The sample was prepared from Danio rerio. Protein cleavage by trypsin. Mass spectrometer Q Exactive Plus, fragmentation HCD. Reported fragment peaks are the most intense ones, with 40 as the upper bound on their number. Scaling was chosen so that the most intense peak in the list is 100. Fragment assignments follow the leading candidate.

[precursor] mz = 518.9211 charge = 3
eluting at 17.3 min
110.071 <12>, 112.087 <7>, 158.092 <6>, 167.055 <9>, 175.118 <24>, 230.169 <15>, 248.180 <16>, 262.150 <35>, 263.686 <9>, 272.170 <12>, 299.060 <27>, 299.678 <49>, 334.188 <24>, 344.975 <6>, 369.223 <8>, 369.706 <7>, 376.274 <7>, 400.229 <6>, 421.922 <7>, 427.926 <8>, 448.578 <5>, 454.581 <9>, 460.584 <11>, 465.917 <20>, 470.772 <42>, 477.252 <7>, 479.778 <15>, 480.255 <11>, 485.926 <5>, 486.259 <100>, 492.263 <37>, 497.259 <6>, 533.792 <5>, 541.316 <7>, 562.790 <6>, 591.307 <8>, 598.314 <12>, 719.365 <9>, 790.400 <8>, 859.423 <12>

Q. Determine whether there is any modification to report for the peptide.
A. Yes, record a TMT 6/10/11-plex tag on the N-terminus and phosphorylation on S4.

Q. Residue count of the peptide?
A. Its length is 12 residues.

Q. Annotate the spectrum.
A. 175.118 is y1 +R, 262.150 is y2 +S, 591.307 is y5 +SLE, 719.365 is y7 +GA, 790.400 is y8 +A, 299.678 is b3(2+) +(tmt)-RPD, 158.092 is y1-17, 859.423 is y9-98, 334.188 is b4-98(2+), 369.706 is b5-98(2+), 477.252 is b8-98(2+), 533.792 is b9-98(2+), 598.314 is b10-98(2+), 486.259 is precursor-98(3+), 112.087 is R-17 immonium, 230.169 is tag ion

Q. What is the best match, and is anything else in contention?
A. (tmt)-RPDS(ph)AGASLESR
Certainty: confident, 99%
Other candidates: none in contention

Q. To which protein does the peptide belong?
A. Protein KHNYN isoform X1 (khnyn, A0ACD6B6D1), residues 154 to 165.

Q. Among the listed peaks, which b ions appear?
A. b3.

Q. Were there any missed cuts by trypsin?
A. No missed sites.